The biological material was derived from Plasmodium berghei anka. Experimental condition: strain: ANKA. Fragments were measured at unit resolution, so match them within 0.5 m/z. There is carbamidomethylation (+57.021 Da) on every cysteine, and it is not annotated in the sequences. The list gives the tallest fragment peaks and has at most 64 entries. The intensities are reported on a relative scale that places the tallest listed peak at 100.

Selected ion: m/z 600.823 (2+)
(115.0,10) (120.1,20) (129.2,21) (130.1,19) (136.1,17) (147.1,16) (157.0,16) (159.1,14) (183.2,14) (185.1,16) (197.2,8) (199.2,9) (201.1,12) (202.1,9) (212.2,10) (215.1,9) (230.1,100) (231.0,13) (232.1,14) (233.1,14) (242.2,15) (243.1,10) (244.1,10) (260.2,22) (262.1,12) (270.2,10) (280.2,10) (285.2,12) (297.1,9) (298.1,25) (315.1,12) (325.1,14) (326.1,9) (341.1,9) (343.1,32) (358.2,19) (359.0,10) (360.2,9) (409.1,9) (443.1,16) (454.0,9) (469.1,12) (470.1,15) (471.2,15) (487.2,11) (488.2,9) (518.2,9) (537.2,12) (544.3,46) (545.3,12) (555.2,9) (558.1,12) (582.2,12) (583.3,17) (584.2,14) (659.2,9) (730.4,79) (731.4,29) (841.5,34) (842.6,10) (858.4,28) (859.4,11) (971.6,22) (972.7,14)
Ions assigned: 147.1 is y1, 260.2 is y2, 487.2 is y4, 544.3 is y5, 730.4 is y6, 858.4 is y7, 971.6 is y8, 230.1 is b2, 343.1 is b3, 471.2 is b4, 242.2 is y2-H2O, 841.5 is y7-NH3, 325.1 is b3-H2O, 315.1 is a3, 159.1 is W immonium, 545.3 is y5+i, 731.4 is y6+i, 842.6 is y7-NH3+i, 859.4 is y7+i, 972.7 is y8+i
ID: NN[Deamidated]LQWGNILK [likely, 80%]; alternatively N[Deamidated]NLQWGNILK [unlikely, 20%]
The site of the modification is ambiguous.
Neutral mass: 1199.631 Da